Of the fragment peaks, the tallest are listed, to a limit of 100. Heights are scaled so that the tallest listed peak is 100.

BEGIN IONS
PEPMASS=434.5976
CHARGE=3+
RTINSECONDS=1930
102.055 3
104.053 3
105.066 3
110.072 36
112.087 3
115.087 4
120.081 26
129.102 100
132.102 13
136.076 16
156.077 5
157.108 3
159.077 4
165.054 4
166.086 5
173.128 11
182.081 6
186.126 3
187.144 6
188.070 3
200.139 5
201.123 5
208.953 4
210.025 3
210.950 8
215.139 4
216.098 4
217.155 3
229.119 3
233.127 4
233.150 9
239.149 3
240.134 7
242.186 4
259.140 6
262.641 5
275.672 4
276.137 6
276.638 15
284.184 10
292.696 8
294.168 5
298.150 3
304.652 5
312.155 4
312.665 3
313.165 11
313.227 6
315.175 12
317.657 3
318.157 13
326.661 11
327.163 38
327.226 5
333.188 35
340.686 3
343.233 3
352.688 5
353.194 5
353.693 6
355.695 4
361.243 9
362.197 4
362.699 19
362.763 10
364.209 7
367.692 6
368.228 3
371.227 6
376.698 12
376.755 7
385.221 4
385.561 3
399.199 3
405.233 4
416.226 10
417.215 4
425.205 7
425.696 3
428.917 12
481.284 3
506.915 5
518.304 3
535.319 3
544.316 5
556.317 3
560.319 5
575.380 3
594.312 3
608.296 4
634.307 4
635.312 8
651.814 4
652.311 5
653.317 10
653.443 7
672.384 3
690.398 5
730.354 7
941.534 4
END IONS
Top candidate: KQKNIDTIKTL - very high
PTMs: none; Chemical formula: C57H104N16O18; Monoisotopic mass: 1300.7715 Da; Mass error: -0.4 ppm; Neutral mass: 1300.771 Da
Ions assigned:
120.081,b2-H2O++
132.102,y1
215.139,y2-H2O
233.150,y2
239.149,b2-H2O
240.134,b2-NH3
343.233,y3-H2O
355.695,b6-NH3++
361.243,y3
364.209,b6++
368.228,b3-NH3
428.917,prec-NH3+++
481.284,b4-H2O
535.319,b9++
575.380,y5
672.384,y6-H2O
690.398,y6
941.534,b8

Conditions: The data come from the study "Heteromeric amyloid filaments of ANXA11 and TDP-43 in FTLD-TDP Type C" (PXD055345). The specimen is from Homo sapiens. Recorded for this sample: material: prefrontal cortex, sarkosyl-insoluble filament extract; clinical group: FTLD-TDP type C; extract: sarkosyl-insoluble, chymotrypsin digest; fraction: 4. Enzymatic digestion was performed using chymotrypsin. MS/MS on Q Exactive Plus, fragmentation by HCD.